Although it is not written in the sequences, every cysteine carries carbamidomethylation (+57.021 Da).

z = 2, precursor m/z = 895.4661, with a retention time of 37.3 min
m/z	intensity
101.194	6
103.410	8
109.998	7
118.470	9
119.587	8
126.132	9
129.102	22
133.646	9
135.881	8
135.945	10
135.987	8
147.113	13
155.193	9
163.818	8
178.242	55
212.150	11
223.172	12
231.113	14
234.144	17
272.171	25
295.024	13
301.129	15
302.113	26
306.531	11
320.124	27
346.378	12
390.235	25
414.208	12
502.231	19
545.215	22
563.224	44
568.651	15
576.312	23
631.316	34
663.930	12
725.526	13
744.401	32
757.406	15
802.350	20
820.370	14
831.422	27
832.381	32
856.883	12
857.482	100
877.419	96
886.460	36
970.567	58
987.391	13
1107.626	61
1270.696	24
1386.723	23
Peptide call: (+42.01)-SFKDYHIILASNSPR (very strong, 99%)
Mods: acetylation on the N-terminus
Theoretical neutral mass: 1788.9159 Da
Precursor mass error: +1.0 ppm
Bond coverage: 8 of 14
Protein match: dTTP/UTP pyrophosphatase (maf, A0A2M8TJF2)
Residues whose order the peaks leave open: S1-F2, K3-D4, A10-S13, P14-R15
Peaks accounted for: y2 272.171; b4-H2O 502.231; y6 631.316; y7 744.401; y13++ 757.406; b6-H2O 802.350; b6 820.370; y8 857.482; p-H2O++ 886.460; y9 970.567; y10 1107.626; y11 1270.696

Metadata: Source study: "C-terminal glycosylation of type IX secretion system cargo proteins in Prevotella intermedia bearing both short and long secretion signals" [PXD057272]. Sample species: Prevotella intermedia ATCC 25611 = DSM 20706. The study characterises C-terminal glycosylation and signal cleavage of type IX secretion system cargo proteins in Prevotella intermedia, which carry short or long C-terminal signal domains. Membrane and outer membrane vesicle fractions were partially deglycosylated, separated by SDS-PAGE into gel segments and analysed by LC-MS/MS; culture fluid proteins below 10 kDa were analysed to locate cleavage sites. Conditions of this sample: strain: ATCC 25611; medium: brain-heart infusion and tryptic soy broth with hemin, vitamin K and cysteine; time: 24 h growth. Proteins were cut into peptides with trypsin. Instrument of acquisition: Orbitrap Fusion Lumos.